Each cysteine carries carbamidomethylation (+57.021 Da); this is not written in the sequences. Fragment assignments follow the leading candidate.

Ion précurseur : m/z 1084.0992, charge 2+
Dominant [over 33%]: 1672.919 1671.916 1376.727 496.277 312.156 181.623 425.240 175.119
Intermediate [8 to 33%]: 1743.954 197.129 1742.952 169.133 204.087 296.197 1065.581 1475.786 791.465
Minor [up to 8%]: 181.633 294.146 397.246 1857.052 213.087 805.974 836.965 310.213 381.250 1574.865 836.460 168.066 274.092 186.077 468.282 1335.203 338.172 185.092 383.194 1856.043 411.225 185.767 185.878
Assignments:
1672.92,y14 isotope
1671.92,y14
1376.73,y11
496.28,b5
312.16,b3
425.24,b4
175.12,y1
1743.95,y15 isotope
197.13,PV internal
1742.95,y15
169.13,PV-CO internal
296.20,PVV internal
1065.58,y8
1475.79,y12
791.47,b8
294.15,b3-H2O
397.25,a4
1857.05,y16 isotope
213.09,b2
836.97,y14++ isotope
310.21,PVL internal
381.25,PVLA internal
1574.87,y13
836.46,y14++
468.28,a5
185.09,a2
1856.04,y16
411.23,VPVD internal
Leading candidate: DPVLAPVVPVDLLEYCLVR - 99%
Mass error: +3.7 ppm | Share of listed intensity explained: 85% | Bonds covered: 9 of 18 | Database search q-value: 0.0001 | Stretches of unproven order: D1-P2, P9-D11, L12-V18

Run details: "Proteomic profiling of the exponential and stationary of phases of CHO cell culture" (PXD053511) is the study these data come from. In terms of species, the sample is from Cricetulus griseus. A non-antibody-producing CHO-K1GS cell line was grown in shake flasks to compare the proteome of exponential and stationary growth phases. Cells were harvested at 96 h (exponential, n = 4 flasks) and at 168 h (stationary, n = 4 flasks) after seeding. The digest was prepared with trypsin. Run on Orbitrap Eclipse, fragmented with HCD.